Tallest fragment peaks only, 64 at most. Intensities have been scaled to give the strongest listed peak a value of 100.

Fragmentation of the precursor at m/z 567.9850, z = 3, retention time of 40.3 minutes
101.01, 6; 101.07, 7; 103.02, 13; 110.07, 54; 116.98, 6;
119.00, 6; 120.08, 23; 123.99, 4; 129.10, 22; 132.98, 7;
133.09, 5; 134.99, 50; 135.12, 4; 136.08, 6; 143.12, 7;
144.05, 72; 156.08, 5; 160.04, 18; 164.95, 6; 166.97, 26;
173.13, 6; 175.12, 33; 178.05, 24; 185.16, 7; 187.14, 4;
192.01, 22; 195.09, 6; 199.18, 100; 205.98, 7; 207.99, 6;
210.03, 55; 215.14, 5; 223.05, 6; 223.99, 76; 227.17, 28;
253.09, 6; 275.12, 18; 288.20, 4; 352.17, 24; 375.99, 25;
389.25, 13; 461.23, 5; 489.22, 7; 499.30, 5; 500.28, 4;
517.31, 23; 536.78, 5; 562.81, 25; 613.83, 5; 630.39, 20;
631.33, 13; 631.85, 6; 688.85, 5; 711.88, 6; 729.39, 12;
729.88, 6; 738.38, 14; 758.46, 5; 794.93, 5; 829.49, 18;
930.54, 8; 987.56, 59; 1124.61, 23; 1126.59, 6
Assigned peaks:
ion	m/z
y1 +R	175.12
y2 +L	288.20
y3 +T	389.25
y4 +Q	517.31
y5 +L	630.39
y6 +Q	758.46
y7 +A	829.49
y8 +T	930.54
y9 +G	987.56
y10 +H	1124.61
y10²⁺	562.81
y11²⁺ +H	631.33
y12²⁺ +D	688.85
y13²⁺ +V	738.38
y14²⁺ +I	794.93
b2 +LI	227.17
b10²⁺	536.78
y4-H2O	499.30
y4-NH3	500.28
y13-H2O²⁺	729.39
y13-NH3²⁺	729.88
a2	199.18
internal TL-CO	187.14
internal HG	195.09
internal TL	215.14
internal DH	253.09
internal HH	275.12
internal VDHH	489.22
imm(Q)	101.07
imm(H)	110.07
Ranked matches:
* LIVDHHGTAQLQTLR (very strong, 99%)
Formula: C74H124N24O22; Bonds covered: 14 of 14; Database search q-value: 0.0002; Protein match: Integrator complex subunit 3 (Ints3, Q7TPD0); Position in protein: 214-228; Organism: Mus musculus; Precursor neutral mass: 1700.933 Da; Order taken from the database: none

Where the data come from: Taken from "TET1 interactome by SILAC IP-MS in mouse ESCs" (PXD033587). Sample source (organism): Mus musculus. The study asks whether TET1 has catalytic activity-independent functions at bivalent genes in mouse embryonic stem cells by mapping its protein interactome. FLAG-tagged TET1 immunoprecipitates were compared with empty-vector immunoprecipitates by SILAC, in two label-swapped biological replicates. Conditions of this sample: material: embryonic stem cells; silac mix: Tet1 FLAG IP (light) vs empty vector IP (heavy). Enzyme: trypsin. MS/MS on LTQ Orbitrap Velos, fragmentation by HCD.